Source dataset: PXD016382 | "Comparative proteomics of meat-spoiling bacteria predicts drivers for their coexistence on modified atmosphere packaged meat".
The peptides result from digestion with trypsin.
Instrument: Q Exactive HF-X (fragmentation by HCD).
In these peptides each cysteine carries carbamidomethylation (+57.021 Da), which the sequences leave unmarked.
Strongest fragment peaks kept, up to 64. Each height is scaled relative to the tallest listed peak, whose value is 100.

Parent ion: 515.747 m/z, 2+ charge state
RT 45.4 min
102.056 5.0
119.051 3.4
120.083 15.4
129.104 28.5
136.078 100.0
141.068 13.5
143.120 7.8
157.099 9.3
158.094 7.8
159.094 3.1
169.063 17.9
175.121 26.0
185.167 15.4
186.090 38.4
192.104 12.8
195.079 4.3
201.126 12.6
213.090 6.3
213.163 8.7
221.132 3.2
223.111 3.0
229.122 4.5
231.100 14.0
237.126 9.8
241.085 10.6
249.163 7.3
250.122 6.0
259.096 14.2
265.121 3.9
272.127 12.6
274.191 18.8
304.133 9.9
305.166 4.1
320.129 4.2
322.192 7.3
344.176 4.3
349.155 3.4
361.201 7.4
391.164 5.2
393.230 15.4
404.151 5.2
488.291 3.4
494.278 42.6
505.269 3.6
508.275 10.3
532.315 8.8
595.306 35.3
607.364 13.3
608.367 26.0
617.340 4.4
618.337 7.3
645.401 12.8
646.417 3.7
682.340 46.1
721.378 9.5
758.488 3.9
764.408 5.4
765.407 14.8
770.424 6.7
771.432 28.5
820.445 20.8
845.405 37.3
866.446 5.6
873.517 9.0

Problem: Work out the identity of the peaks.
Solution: 175.121: y1 +R | 361.201: y2 +W | 508.275: y3 +F | 595.306: y4 +S | 682.340: y5 +S | 845.405: y6 +Y | 186.090: b2 +AN | 349.155: b3 +Y | 344.176: y2-NH3 | 169.063: b2-NH3 | 158.094: a2 | 120.083: imm F | 136.078: imm Y | 159.094: imm W

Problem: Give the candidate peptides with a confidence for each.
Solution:
1. ANYSSFWR, 0.99
Likely also present: GVDILANTVK (2+), giving 157.099: b2 | 272.127: b3 | 532.315: y5 | 645.401: y6 | 758.488: y7 | 873.517: y8